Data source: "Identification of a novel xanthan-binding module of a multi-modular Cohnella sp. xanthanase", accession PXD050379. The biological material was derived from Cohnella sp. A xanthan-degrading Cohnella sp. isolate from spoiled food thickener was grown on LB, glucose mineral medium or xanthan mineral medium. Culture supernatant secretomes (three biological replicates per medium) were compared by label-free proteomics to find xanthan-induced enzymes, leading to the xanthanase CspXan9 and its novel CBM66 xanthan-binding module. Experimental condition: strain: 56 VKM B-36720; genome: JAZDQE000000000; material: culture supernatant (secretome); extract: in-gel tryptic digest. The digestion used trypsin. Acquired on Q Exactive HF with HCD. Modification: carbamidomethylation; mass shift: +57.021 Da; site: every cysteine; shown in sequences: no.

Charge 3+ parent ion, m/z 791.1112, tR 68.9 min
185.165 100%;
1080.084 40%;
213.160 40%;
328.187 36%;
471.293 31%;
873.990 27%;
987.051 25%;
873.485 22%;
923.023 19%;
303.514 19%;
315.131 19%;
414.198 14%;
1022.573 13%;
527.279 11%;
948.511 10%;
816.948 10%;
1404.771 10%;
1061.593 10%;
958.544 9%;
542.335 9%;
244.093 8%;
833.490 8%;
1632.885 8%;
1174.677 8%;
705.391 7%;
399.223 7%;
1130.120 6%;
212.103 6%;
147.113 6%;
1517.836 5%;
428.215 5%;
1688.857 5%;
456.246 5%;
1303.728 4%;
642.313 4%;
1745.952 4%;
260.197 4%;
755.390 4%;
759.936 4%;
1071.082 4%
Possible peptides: {"LVDAGAVLDLTELIDKYAPNIK": 0.99}
PTMs: none | Calculated mass: 2370.3046 Da | Intensity explained: 90% | Cleavages seen: 19 of 21 | From protein: ABC transporter substrate-binding protein (KB449_06530, A0ABT6TDF9) | Position in protein: 125-146
Marked peaks:
a2: 185.165
y20^2: 1080.084
b2: 213.160
b3: 328.187
y4: 471.293
y15^2+i: 873.990
y18^2: 987.051
y15^2: 873.485
y16^2: 923.023
int(DAGA): 315.131
y19^2: 1022.573
b6: 527.279
y8: 948.511
y14^2: 816.948
y12: 1404.771
y9: 1061.593
y17^2: 958.544
y5: 542.335
int(DAG): 244.093
y7: 833.490
y14: 1632.885
y10: 1174.677
y6: 705.391
b4: 399.223
int(PN): 212.103
y1: 147.113
y13: 1517.836
b5: 456.246
y11: 1303.728
y15: 1745.952
y2: 260.197
y20-18^2: 1071.082